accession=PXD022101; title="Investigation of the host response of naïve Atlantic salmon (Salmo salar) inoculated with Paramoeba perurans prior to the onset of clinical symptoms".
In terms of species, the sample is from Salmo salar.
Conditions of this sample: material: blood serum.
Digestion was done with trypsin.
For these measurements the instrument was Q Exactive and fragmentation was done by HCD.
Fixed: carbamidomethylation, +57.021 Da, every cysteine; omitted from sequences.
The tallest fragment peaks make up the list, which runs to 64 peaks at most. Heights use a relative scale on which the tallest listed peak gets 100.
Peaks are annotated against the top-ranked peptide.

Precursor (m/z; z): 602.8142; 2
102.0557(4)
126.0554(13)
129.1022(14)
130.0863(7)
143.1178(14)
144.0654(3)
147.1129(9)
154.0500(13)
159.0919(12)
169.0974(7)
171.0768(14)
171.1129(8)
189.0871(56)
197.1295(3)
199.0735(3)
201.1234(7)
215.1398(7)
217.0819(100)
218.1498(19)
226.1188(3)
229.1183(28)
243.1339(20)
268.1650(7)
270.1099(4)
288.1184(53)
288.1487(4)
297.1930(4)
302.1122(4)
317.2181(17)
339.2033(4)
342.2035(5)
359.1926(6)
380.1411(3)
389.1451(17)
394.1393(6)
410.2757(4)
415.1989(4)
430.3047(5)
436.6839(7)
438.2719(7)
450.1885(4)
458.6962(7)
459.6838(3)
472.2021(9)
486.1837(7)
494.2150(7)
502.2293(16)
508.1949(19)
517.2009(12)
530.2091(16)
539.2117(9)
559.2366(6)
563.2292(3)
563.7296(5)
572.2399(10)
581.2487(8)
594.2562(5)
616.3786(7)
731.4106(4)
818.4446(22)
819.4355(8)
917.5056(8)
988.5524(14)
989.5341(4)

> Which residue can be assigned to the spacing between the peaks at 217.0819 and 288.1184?
Gap: 71.0365 | Match: alanine (A) | Residue mass: 71.0371

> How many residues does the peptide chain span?
Number of residues: 11.

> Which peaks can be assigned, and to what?
imm E	102.0557
y1-H2O	129.1022
y1-NH3	130.0863
AV-CO internal	143.1178
y1	147.1129
imm W	159.0919
AV internal	171.1129
a2	189.0871
b2-H2O	199.0735
y2-NH3	201.1234
b2	217.0819
y2	218.1498
b3-H2O	270.1099
b3	288.1184
DW internal	302.1122
y3	317.2181
SDW internal	389.1451
DWL internal	415.1989
y4	430.3047
SDWL internal	502.2293
y5	616.3786
y6	731.4106
y7	818.4446
y8	917.5056
y9	988.5524

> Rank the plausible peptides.
SEAVSDWLVAK
Posterior probability: 99%

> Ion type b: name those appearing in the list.
b2 and b3.

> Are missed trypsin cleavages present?
The peptide contains none.